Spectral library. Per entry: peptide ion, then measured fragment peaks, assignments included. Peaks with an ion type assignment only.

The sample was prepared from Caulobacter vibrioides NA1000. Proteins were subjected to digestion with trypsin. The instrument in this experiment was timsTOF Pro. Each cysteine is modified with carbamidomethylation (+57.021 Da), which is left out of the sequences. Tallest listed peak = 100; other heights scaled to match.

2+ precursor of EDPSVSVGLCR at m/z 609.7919
<peaks>
- 324.117 : 4 (b3-H2O)
- 346.179 : 3 (y6(2+))
- 371.191 : 5 (int. PSVS)
- 411.151 : 14 (b4-H2O)
- 429.160 : 6 (b4)
- 448.227 : 4 (y3)
- 505.255 : 44 (y4)
- 510.218 : 5 (b5-H2O)
- 587.300 : 3 (y5-NH3)
- 604.320 : 13 (y5)
- 691.355 : 82 (y6)
- 790.426 : 16 (y7)
- 877.449 : 17 (y8)
- 974.509 : 100 (y9)
</peaks>
ID confidence: 99%

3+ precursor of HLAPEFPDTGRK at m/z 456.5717
<peaks>
- 223.154 : 4 (a2)
- 251.149 : 23 (b2)
- 303.213 : 3 (y2)
- 304.175 : 27 (b3-H2O)
- 315.177 : 2 (int. TGR)
- 322.187 : 39 (b3)
- 328.671 : 4 (y6-NH3(2+))
- 360.235 : 7 (y3)
- 374.169 : 2 (int. PEF)
- 410.722 : 8 (y7(2+))
- 444.253 : 17 (y4-NH3)
- 445.205 : 3 (int. APEF)
- 461.282 : 60 (y4)
- 520.288 : 7 (a5)
- 527.253 : 8 (int. PDTGR)
- 530.268 : 9 (b5-H2O)
- 548.281 : 52 (b5)
- 558.301 : 4 (y5-H2O)
- 559.283 : 10 (y10(2+))
- 576.310 : 61 (y5)
- 667.358 : 5 (a6)
- 673.362 : 100 (y6)
- 695.348 : 11 (b6)
- 820.430 : 11 (y7)
- 949.477 : 3 (y8)
</peaks>
ID confidence: 99%